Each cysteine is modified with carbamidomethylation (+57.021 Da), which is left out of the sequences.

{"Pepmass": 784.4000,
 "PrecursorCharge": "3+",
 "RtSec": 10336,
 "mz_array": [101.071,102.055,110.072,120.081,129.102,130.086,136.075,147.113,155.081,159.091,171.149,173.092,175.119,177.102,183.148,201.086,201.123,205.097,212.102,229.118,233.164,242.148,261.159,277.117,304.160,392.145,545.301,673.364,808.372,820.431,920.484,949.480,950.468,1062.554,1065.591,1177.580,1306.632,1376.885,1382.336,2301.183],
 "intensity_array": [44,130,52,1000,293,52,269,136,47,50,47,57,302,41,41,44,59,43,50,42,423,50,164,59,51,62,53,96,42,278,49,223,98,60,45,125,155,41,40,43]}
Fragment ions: {"175.12": "y1 +R", "304.16": "y2 +E", "545.30": "y4 +QL", "673.36": "y5 +Q", "820.43": "y6 +F", "949.48": "y7 +E", "1062.55": "y8 +L", "1177.58": "y9 +D", "1306.63": "y10 +E", "242.15": "b2 +QL", "101.07": "a1", "201.12": "internal-LD-28", "229.12": "internal-LD", "277.12": "internal-EF", "102.06": "imm E", "120.08": "imm F", "136.08": "imm Y"}
Likeliest peptide: QLDVAQRAYEDLEFQQLER [high, 90%]
Mods: none; Formula: C102H159N29O35; Precursor mass error: +9.7 ppm; Share of listed intensity explained: 60%; Cleavages seen: 10 of 18; Taxon: Homo sapiens; Residues the ladder does not order: Q1-L2, D3-Y9, Q16-L17

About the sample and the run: Derived from Homo sapiens. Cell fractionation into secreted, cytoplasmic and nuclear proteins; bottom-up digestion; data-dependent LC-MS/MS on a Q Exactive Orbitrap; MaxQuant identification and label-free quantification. Experimental condition: strain: primary human umbilical vein endothelial cells (HUVEC); material: cells; extract: nuclear protein fraction; treatment: untreated control; method: Q Exactive, data-dependent label-free. Fragmentation mode: HCD.